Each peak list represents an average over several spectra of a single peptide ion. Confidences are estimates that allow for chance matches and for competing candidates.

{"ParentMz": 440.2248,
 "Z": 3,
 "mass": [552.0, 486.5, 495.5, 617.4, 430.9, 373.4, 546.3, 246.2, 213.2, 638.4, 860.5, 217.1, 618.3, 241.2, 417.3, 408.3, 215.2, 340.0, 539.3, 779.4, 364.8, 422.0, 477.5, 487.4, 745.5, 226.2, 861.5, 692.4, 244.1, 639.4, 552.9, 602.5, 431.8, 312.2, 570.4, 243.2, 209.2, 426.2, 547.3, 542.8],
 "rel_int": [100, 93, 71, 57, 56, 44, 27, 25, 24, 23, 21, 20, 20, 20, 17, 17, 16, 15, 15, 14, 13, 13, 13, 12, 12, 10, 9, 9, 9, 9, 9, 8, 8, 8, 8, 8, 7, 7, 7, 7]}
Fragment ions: 417.3 y3 +NKR; 209.2 y3++; 546.3 y4 +E; 617.4 y5 +A; 745.5 y6 +K; 373.4 y6++; 860.5 y7 +D; 430.9 y7++; 495.5 y8++ +E; 552.0 y9++ +L; 602.5 y10++ +T; 217.1 b2 +DT; 486.5 y8-H2O++; 542.8 y9-H2O++; 312.2 b3-H2O; 547.3 y4 iso1; 618.3 y5 iso1; 861.5 y7 iso1
Putative peptide: DTLEDKAENKR (99%)
Modifications: none
Molecular formula: C53H91N17O22
Calculated monoisotopic mass: 1317.6525 Da
Cleavages seen: 8 of 10
Taxon: Escherichia coli
Order not fixed by the main ion series: N9-R11

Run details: The biological material was derived from Escherichia coli. Fragmentation = HCD. Fragments were measured at unit resolution, so match them within 0.5 m/z.